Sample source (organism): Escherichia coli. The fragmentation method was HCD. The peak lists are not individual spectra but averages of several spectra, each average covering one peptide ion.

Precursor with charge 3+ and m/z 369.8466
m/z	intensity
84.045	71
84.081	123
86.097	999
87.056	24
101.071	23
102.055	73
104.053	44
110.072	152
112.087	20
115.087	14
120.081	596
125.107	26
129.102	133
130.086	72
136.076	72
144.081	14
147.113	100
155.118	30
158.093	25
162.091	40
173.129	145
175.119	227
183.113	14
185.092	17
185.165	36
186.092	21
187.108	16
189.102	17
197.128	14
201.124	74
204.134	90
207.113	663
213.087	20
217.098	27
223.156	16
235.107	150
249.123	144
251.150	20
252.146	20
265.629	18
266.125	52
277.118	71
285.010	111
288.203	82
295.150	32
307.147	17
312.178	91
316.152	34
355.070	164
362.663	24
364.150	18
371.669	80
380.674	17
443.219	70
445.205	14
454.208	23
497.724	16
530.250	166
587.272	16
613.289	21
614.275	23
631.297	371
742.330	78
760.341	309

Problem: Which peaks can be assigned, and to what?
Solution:
175.119 → y1 +R
312.178 → y2 +H
443.219 → y3 +M
530.250 → y4 +S
265.629 → y4(2+)
631.297 → y5 +T
316.152 → y5(2+)
760.341 → y6 +E
380.674 → y6(2+)
454.208 → y7(2+) +F
497.724 → y8(2+) +S
201.124 → b2 +LS
158.093 → y1-NH3
295.150 → y2-NH3
613.289 → y5-H2O
614.275 → y5-NH3
307.147 → y5-H2O(2+)
742.330 → y6-H2O
371.669 → y6-H2O(2+)
445.205 → y7-H2O(2+)
183.113 → b2-H2O
173.129 → a2
207.113 → internal-SF-CO
217.098 → internal-SF-H2O
235.107 → internal-SF
249.123 → internal-FE-CO
277.118 → internal-FE
364.150 → internal-SFE
84.045 → Imm-E-H2O
86.097 → Imm-L/I
102.055 → Imm-E
104.053 → Imm-M
110.072 → Imm-H
112.087 → Imm-R-NH3
120.081 → Imm-F

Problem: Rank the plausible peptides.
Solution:
1) LSFETSMHR, 99%